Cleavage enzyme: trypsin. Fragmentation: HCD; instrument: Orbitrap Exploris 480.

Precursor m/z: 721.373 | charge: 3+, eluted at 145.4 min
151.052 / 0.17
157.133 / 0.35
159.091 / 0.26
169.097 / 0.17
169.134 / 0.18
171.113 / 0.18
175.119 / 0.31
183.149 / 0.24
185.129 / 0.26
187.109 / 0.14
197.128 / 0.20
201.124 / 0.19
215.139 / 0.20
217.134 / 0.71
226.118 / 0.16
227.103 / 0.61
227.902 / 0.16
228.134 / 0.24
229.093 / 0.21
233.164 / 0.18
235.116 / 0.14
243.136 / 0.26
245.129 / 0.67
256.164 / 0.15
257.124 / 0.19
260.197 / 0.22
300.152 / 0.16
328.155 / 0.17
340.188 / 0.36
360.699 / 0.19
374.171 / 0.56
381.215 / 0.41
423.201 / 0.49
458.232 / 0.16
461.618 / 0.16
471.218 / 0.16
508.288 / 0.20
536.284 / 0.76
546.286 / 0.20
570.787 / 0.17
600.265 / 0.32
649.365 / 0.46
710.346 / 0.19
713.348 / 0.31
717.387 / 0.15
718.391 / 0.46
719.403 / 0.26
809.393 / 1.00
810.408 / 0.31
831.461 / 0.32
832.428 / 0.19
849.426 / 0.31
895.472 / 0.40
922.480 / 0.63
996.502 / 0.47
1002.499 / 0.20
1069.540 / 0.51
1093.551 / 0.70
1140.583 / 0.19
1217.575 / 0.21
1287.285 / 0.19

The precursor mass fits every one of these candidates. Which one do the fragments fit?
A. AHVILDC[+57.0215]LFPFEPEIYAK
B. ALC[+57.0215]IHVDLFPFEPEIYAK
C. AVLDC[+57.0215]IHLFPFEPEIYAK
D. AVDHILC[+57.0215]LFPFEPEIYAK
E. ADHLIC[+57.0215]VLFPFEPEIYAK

AVDHILC[+57.0215]LFPFEPEIYAK (D). Totals of matched b and y ions: 9 for A, 9 for B, 9 for C, 12 for D and 8 for E.

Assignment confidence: secure
Peak assignments: y3 = 381.215 | y6(2+) = 360.699 | y7 = 849.426 | y8 = 996.502 | y9 = 1093.551 | b2 = 171.113 | b4 = 423.201 | b5 = 536.284 | b6 = 649.365 | b7 = 809.393 | b8 = 922.480 | b9 = 1069.540 | y2-17 = 201.124 | a5 = 508.288 | int. PEI = 340.188 | int. PFE = 374.171 | int. PFEPE = 600.265 | int. PFEPEI = 713.348